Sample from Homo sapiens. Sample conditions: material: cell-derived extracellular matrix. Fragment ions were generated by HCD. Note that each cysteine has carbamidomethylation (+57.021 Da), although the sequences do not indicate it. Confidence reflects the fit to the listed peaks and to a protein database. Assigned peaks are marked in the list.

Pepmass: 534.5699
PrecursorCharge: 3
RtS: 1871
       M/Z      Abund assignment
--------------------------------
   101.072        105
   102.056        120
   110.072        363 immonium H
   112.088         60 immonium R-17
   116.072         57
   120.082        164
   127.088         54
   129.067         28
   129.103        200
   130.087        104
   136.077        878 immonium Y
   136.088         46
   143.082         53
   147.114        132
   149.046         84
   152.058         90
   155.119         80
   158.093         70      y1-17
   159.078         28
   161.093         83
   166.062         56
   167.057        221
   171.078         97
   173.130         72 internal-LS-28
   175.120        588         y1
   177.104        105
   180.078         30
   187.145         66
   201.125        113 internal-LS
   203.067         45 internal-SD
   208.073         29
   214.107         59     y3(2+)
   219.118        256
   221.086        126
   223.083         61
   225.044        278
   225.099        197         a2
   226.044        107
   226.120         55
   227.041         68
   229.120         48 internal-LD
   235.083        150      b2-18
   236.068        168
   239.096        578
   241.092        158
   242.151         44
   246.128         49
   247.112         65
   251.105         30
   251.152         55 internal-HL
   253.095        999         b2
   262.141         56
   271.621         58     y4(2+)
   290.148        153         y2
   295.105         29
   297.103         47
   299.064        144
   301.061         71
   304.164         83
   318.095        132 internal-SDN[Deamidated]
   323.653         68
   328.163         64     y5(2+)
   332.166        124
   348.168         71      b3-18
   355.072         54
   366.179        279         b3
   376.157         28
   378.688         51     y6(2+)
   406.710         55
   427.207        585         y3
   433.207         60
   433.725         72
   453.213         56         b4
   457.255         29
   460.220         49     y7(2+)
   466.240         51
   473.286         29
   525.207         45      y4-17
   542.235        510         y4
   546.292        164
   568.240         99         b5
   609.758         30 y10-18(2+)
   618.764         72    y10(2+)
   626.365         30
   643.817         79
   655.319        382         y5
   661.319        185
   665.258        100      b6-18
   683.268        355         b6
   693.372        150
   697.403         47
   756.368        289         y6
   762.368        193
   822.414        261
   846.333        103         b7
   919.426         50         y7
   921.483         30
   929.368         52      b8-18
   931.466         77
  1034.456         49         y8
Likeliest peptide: DHLSDN[Deamidated]YTLDHDR
Assignment confidence: 0.99
Calculated monoisotopic mass: 1600.6754 Da; Precursor error: +7.8 ppm; Bonds covered: 11 of 12; Source protein: Hyaluronan and proteoglycan link protein 1 (HAPLN1, P10915); Organism: Homo sapiens; Precursor neutral mass: 1600.688 Da; Residues whose order the peaks leave open: D1-H2